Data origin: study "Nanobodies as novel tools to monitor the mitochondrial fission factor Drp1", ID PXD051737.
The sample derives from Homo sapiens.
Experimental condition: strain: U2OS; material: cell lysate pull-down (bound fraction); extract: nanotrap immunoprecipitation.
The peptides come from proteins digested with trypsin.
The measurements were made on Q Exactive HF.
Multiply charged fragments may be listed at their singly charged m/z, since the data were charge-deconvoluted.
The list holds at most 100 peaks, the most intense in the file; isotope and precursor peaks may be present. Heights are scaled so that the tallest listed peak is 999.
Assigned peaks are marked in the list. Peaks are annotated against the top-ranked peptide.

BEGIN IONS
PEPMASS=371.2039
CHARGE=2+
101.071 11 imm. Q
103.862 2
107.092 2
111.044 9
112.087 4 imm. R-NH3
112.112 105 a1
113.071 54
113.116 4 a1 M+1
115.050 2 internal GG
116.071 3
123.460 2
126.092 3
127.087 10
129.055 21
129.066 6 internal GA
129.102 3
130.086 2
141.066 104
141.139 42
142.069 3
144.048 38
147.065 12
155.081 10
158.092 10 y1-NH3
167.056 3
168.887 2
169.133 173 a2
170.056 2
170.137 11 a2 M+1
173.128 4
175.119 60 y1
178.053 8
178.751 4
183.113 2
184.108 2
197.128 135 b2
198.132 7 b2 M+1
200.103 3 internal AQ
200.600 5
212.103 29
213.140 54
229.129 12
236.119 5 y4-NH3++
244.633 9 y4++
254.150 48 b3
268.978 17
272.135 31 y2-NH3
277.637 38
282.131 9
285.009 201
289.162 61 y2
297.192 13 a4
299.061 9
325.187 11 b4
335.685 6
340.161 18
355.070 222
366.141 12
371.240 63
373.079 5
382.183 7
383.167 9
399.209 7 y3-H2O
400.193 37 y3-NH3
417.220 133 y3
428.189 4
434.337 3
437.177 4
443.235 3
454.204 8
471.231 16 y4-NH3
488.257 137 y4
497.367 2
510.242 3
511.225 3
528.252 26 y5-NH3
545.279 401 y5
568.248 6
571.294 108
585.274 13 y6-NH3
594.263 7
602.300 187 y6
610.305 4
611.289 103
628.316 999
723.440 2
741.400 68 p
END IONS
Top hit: [+26.0157]-IGGAQNR, 75%; else something unlisted, 25%
Observed mass: 740.393 Da